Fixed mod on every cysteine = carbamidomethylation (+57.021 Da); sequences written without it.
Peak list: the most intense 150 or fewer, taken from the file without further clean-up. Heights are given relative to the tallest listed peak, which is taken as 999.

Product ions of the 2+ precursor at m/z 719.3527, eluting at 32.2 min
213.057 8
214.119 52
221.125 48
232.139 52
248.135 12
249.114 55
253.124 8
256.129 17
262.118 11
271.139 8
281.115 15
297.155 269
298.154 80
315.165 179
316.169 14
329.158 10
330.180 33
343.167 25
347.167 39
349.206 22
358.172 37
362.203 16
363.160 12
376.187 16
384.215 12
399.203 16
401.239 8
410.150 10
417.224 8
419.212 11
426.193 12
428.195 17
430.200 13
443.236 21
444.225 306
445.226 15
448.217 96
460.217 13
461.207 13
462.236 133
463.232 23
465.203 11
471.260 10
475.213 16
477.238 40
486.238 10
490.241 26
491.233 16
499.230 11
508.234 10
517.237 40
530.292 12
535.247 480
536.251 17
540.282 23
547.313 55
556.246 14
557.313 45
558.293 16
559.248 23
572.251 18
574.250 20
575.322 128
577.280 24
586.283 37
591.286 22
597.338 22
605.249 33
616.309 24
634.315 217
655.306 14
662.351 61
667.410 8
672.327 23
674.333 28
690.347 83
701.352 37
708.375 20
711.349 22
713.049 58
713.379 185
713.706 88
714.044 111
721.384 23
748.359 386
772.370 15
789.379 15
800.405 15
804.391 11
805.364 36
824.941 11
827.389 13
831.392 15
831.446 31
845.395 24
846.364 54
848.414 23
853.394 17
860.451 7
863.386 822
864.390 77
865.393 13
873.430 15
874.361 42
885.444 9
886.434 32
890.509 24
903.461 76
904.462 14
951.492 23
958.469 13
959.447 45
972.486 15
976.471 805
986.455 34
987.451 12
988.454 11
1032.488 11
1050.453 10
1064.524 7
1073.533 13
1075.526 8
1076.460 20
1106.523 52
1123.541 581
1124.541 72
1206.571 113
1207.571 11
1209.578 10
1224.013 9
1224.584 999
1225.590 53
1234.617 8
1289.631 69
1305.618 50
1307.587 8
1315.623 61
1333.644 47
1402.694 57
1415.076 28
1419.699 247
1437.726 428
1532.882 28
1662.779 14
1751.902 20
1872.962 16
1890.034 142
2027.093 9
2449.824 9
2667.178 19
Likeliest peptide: NVTFIDNVSTDGR
Estimated probability: 0.99
PTMs: none | Calculated mass: 1436.6896 Da | Bonds covered: 10 of 12 | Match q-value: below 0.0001 | Protein match: Hypothetical lipoprotein (Fjoh_4673, A5FAT9) | Taxon: Flavobacterium johnsoniae | Precursor neutral mass: 1436.691 Da | Residues the ladder does not order: N1-V2, G12-R13
Explained peaks: [(1224.58, "y(11)"), (863.39, "y(8)"), (976.47, "y(9)"), (1123.54, "y(10)"), (535.25, "y(5)"), (748.36, "y(7)"), (444.23, "b(4)-H2O"), (297.16, "b(3)-H2O"), (634.32, "y(6)"), (315.17, "b(3)"), (462.24, "b(4)"), (575.32, "b(5)"), (1206.57, "b(11)"), (448.22, "y(4)"), (690.35, "b(6)"), (864.39, "y(8) isotope"), (903.46, "b(8)"), (1124.54, "y(10) isotope"), (662.35, "a(6)"), (846.36, "y(8)-NH3"), (1225.59, "y(11) isotope"), (1106.52, "y(10)-NH3"), (214.12, "b(2)"), (232.14, "y(2)"), (959.45, "y(9)-NH3"), (557.31, "b(5)-H2O"), (517.24, "y(5)-H2O"), (477.24, "internal TFID"), (347.17, "y(3)"), (886.43, "b(8)-NH3"), (616.31, "y(6)-H2O"), (672.33, "b(6)-H2O"), (536.25, "y(5) isotope"), (558.29, "b(5)-NH3"), (376.19, "internal FID"), (445.23, "b(4)-H2O isotope"), (972.49, "b(9)-H2O"), (904.46, "b(8) isotope"), (316.17, "b(3) isotope"), (1073.53, "b(10)-H2O"), (865.39, "y(8) 2nd isotope"), (430.20, "y(4)-H2O"), (958.47, "y(9)-H2O"), (1207.57, "b(11) isotope"), (804.39, "b(7)"), (329.16, "y(3)-H2O"), (885.44, "b(8)-H2O")]

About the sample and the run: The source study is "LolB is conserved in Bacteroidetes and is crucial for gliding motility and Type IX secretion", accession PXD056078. The material is from Flavobacterium johnsoniae. For digestion, trypsin was used. Acquired on timsTOF Pro.